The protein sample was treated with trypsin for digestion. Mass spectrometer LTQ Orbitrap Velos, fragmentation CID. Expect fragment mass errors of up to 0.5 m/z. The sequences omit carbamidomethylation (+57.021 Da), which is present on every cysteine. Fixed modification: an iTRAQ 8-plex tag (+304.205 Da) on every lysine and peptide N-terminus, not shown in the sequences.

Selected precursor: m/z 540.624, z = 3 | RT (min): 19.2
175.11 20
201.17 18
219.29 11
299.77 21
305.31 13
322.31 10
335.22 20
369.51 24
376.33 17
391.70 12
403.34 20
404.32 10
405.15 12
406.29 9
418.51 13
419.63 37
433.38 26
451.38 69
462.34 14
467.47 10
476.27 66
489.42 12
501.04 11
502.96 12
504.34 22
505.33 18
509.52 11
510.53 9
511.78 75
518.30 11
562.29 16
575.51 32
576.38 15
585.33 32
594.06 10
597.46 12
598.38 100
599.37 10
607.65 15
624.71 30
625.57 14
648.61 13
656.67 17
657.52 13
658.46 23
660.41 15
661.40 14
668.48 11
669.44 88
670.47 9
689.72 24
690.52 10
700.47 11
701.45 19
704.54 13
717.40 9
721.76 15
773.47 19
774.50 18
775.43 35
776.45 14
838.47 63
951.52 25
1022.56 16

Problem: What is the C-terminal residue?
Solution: Lysine, K.

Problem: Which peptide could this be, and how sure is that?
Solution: QEM(+15.99)ELAM(+15.99)K
How sure: 99%
Other possibilities: none in contention

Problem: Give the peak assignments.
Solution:
299.77: y2++
335.22: y3++
391.70: y4++
419.63: b4++
433.38: b1 or y1-H2O
451.38: y1
467.47: b5-H2O++
476.27: b5++
502.96: b6-H2O++
511.78: b6++
562.29: b2
585.33: b7++
598.38: y2
599.37: y2 isotope
669.44: y3
670.47: y3 isotope
838.47: b4
951.52: b5
1022.56: b6

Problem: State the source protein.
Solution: Protein RUFY3 (Rufy3, Q5FVJ0, Rattus norvegicus), residues 371 to 378; number of other genes with the same peptide: 1.

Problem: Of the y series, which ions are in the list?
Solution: y1, y2, y3 and y4.

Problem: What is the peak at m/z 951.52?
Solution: The peak at m/z 951.52 is assigned to b5, which represents the first 5 residues (QEMEL), charge 1+.

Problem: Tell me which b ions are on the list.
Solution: b2, b4, b5, b6 and b7.